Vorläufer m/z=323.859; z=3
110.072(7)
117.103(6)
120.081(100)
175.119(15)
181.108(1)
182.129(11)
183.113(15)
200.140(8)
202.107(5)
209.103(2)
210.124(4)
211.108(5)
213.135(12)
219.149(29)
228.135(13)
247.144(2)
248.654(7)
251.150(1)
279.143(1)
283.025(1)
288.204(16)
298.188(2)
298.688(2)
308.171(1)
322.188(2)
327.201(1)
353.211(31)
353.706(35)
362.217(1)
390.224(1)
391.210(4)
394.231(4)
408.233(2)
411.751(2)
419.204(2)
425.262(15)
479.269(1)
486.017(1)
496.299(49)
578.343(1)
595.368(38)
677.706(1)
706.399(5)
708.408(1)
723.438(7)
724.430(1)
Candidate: FVQVAHLR
Assignment confidence: 99%
Mods: none
Chemical formula: C45H72N14O10
Share of listed intensity explained: 78%
Cleavages seen: 7 of 7
Order not fixed by the main ion series: none
Labelled peaks: immonium H (110.072) | immonium F (120.081) | y1 (175.119) | internal-AH-CO (181.108) | internal-VQ-CO (200.140) | internal-AH (209.103) | y3²⁺ (213.135) | a2 (219.149) | internal-VQ (228.135) | b2 (247.144) | y4²⁺ (248.654) | internal-HL (251.150) | y2 (288.204) | y5²⁺ (298.188) | internal-VAH (308.171) | internal-AHL (322.188) | internal-VQV (327.201) | y6-NH3²⁺ (353.706) | y6²⁺ (362.217) | y3-NH3 (408.233) | y7²⁺ (411.751) | y3 (425.262) | y4-NH3 (479.269) | y4 (496.299) | y5-NH3 (578.343) | y5 (595.368) | y6-NH3 (706.399)

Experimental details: Origin (species): Homo sapiens. Cleavage enzyme: trypsin. The spectra were recorded with HCD fragmentation.